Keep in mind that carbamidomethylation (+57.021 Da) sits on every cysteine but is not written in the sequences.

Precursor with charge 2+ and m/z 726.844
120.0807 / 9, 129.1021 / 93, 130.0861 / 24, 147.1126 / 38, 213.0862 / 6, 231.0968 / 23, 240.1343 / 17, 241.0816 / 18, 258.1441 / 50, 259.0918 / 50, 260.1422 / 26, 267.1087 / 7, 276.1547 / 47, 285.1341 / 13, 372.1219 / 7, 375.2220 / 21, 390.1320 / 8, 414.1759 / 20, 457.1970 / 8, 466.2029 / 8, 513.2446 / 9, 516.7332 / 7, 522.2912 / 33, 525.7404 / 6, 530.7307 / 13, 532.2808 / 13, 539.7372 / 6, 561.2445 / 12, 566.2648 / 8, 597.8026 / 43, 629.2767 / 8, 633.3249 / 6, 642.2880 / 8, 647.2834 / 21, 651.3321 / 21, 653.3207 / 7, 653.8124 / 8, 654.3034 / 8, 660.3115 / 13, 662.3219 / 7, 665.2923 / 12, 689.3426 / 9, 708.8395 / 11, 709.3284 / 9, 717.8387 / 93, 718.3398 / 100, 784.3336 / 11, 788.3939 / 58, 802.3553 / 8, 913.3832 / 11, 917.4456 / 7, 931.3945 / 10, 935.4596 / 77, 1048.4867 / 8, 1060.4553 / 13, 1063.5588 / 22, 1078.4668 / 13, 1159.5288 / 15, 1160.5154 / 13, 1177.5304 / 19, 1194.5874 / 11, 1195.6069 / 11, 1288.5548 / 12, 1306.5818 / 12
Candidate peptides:
  EEMKFHEFVEK (high, 99%)
Modifications: none | Calculated monoisotopic mass: 1451.6755 Da | Share of listed intensity explained: 90% | Organism: Homo sapiens | Precursor neutral mass: 1451.673 Da | Order not shown by the fragments: none
Peaks accounted for: 120.0807: imm(F), 129.1021: y1-H2O+, 130.0861: y1-NH3+, 147.1126: y1+, 231.0968: a2+, 241.0816: b2-H2O+, 258.1441: y2-H2O+, 259.0918: b2+, 260.1422: int(MK), 267.1087: int(HE), 276.1547: y2+, 285.1341: int(FH), 372.1219: b3-H2O+, 375.2220: y3+, 390.1320: b3+, 414.1759: int(FHE), 457.1970: b7-H2O++, 466.2029: b7++, 513.2446: int(HEFV), 522.2912: y4+, 530.7307: b8-H2O++, 532.2808: y8++, 539.7372: b8++, 561.2445: int(FHEF), 597.8026: y9++, 633.3249: y5-H2O+, 647.2834: b5-H2O+, 651.3321: y5+, 653.3207: y10-H2O++, 653.8124: y10-NH3++, 662.3219: y10++, 665.2923: b5+, 717.8387: precursor-H2O++, 718.3398: precursor-NH3++, 784.3336: b6-H2O+, 788.3939: y6+, 802.3553: b6+, 913.3832: b7-H2O+, 917.4456: y7-H2O+, 931.3945: b7+, 935.4596: y7+, 1060.4553: b8-H2O+, 1063.5588: y8+, 1078.4668: b8+, 1159.5288: b9-H2O+, 1160.5154: b9-NH3+, 1177.5304: b9+, 1194.5874: y9+, 1288.5548: b10-H2O+, 1306.5818: b10+

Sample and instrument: The sample was taken from Homo sapiens. Enzyme: trypsin. Fragmentation = HCD.